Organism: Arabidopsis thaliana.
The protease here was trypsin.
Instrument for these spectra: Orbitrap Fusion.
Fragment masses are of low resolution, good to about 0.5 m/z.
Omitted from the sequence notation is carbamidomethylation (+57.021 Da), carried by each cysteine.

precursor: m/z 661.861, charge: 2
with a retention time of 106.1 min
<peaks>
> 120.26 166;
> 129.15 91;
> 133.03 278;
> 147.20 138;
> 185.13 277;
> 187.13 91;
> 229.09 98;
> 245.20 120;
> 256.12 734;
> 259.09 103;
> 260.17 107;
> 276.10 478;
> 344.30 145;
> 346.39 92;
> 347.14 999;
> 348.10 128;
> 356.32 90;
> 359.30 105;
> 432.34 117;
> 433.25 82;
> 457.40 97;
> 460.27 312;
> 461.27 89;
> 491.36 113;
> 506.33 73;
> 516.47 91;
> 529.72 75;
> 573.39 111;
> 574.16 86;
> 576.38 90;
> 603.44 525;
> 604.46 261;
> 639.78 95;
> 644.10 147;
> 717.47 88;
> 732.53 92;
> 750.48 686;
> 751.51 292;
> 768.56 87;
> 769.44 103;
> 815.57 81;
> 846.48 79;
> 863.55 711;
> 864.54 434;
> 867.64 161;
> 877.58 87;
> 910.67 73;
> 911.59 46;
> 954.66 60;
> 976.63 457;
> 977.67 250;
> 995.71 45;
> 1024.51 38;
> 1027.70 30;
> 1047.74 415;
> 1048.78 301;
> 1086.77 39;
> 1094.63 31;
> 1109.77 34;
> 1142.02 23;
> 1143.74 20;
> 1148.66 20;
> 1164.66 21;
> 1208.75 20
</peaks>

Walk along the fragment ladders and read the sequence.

The neutral mass calculated from the precursor m/z 661.861 and charge 2+ is 1321.707 Da.

y series, reading in from the C-terminus, initial value water plus a proton (19.018):
y1 147.20: +128.18 = K/Q
y2 260.17: +112.97 = L/I
y3 359.30: +99.13 = V
y4 506.33: +147.03 = F
y5 603.44: +97.11 = P
y6 750.48: +147.04 = F
y7 863.55: +113.07 = L/I
y8 976.63: +113.08 = L/I
y9 1047.74: +71.11 = A
Intact peptide (MH+) less the final y ion: 274.97 = possibly C(+57.02) + D, or F + K/Q, or K/Q + M(+15.99)

b ladder, starting at 1.007 for a proton, read from the N-terminus:
b2 276.10: +275.09 = possibly C(+57.02) + D, or F + K/Q, or K/Q + M(+15.99)
b3 347.14: +71.04 = A
b4 460.27: +113.13 = L/I
b5 573.39: +113.12 = L/I

Sequence with mass gaps: [gap 275.09]ALLFPFVL(K/Q). L is written for L/I.

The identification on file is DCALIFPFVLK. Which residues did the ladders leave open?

275.09: DC[Carbamidomethyl], 275.058 by calculation
The whole peptide comes to 1321.710 Da, against 1321.707 measured.

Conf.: firm, 99%
Ions assigned: 347.14 b3, 863.55 y7, 750.48 y6, 603.44 y5, 276.10 b2, 976.63 y8, 864.54 y7 M+1, 1047.74 y9, 460.27 b4, 1048.78 y9 M+1, 751.51 y6 M+1, 604.46 y5 M+1, 977.67 y8 M+1, 120.26 F immonium, 147.20 y1, 432.34 y7^2 or a4, 573.39 b5, 260.17 y2, 359.30 y3, 259.09 b2-NH3, 129.15 y1-H2O, 461.27 b4 M+1, 846.48 y7-NH3, 506.33 y4, 1148.66 a10